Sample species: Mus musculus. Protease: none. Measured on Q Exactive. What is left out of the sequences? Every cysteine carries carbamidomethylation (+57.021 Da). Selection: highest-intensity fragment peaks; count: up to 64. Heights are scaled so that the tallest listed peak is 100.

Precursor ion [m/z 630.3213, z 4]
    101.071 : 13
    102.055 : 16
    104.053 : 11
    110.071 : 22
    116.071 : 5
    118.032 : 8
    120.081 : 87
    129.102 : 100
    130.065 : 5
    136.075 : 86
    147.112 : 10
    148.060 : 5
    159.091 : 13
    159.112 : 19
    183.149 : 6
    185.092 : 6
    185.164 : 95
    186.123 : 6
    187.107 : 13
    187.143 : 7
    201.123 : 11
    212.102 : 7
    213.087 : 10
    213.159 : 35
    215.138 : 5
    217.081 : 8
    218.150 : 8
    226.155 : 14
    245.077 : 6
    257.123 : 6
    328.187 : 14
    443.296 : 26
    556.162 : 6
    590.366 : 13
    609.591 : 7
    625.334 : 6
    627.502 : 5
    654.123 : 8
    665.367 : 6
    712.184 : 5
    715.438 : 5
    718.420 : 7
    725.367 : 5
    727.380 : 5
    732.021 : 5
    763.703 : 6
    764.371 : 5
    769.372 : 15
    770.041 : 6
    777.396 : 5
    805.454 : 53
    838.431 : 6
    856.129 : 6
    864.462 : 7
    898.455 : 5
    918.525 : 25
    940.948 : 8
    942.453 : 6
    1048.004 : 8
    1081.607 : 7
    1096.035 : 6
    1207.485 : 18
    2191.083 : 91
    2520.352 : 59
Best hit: IVDPNVDEHSVMTYLSQFPKAK
Posterior probability: 0.99
Precursor mass error: -0.5 ppm; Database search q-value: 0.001; Observed mass: 2517.256 Da; Order taken from the database: I1-V2, P4-V6, D7-T13, P19-K20
Matched peaks: 101.071: Q immonium | 102.055: E immonium | 104.053: M immonium | 110.071: H immonium | 120.081: F immonium | 129.102: y1-H2O | 136.075: Y immonium | 147.112: y1 | 159.112: internal-SV-CO | 185.092: internal-DP-CO | 185.164: a2 | 187.107: internal-SV | 201.123: y2-NH3 | 212.102: internal-PN | 213.087: internal-DP | 213.159: b2 | 217.081: internal-DE-CO | 218.150: y2 | 226.155: internal-PK | 245.077: internal-DE | 328.187: b3 | 443.296: y4 | 590.366: y5 | 718.420: y6 | 769.372: y20 3+ | 805.454: y7 | 918.525: y8 | 940.948: y16 2+ | 1081.607: y9 | 1096.035: y19 2+ | 2191.083: y19